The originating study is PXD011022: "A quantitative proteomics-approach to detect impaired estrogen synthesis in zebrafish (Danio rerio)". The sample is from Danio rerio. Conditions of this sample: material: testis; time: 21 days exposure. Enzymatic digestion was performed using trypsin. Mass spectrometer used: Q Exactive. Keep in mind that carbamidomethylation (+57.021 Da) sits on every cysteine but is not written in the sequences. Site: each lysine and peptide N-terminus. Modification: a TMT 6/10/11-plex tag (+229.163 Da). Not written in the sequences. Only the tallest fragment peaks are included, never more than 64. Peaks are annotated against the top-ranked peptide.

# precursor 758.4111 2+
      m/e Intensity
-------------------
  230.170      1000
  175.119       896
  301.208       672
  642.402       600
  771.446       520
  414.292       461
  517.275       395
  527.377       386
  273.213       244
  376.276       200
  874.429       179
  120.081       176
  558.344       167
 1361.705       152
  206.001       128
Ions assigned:
m/z 175.119: y1+
m/z 230.170: intact tag
m/z 273.213: a1+
m/z 301.208: b1+
m/z 414.292: b2+
m/z 517.275: y4+
m/z 527.377: b3+
m/z 642.402: b4+
m/z 771.446: b5+
m/z 874.429: y7+
Best match: ALIDEVENLDR
Conf.: confident
Next best: nothing close
Modified residues: only the fixed ones
Chemical formula: C62[13C]4H111N16[15N]O23
Intensity explained: 87%
Bond coverage: 7 of 10
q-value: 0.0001
Organism: Danio rerio
Residues the ladder does not order: V6-E7, N8-D10